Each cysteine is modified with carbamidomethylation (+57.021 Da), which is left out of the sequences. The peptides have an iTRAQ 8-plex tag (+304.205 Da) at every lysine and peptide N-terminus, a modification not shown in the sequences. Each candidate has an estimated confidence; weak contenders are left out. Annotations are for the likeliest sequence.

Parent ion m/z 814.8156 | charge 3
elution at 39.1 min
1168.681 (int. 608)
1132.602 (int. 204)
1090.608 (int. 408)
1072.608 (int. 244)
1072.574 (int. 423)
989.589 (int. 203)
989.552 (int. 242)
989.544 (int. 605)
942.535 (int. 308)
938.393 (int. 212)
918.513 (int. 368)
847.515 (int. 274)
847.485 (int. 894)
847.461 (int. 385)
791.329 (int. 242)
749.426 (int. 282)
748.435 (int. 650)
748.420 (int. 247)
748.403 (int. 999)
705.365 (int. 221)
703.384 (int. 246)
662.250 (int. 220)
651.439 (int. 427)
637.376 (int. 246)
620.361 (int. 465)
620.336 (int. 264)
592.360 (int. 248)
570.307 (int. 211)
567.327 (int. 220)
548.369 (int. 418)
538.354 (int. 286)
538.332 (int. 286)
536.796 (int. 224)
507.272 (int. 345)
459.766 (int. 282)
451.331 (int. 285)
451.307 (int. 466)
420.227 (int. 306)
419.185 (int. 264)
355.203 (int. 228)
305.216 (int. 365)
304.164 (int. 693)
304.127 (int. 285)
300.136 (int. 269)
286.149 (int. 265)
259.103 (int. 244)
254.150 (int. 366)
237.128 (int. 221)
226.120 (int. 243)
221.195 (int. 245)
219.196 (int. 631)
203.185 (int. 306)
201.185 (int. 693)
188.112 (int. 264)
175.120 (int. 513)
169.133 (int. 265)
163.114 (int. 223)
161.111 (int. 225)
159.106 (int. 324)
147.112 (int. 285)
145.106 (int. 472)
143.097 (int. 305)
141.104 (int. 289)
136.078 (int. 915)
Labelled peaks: {"y2 +SK": 538.354, "y3 +L": 651.439, "y8": 1168.681, "b2 +DS": 507.272, "b3 +L": 620.361, "b4 +Q": 748.420, "b5 +V": 847.485, "b6 +A": 918.513, "b7 +A": 989.552, "b8 +T": 1090.608, "b8-H2O": 1072.608, "a3": 592.360, "internal PVG": 254.150, "imm(Y)": 136.078, "cleaved tag": 305.216}
Candidate: DSLQVAATLAPVGTYLSK (confidence 0.99)
PTMs: only the fixed ones
Share of listed intensity explained: 28%
Bonds covered: 10 of 17
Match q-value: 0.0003

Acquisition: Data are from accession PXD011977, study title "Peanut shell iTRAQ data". The sample was sourced from Arachis hypogaea. Sample details: run type: fraction series; material: shell; extract: high-pH reversed-phase peptide fraction; itraq channels: mixed treatment conditions. The protein sample was treated with trypsin for digestion. MS instrument: TripleTOF 5600.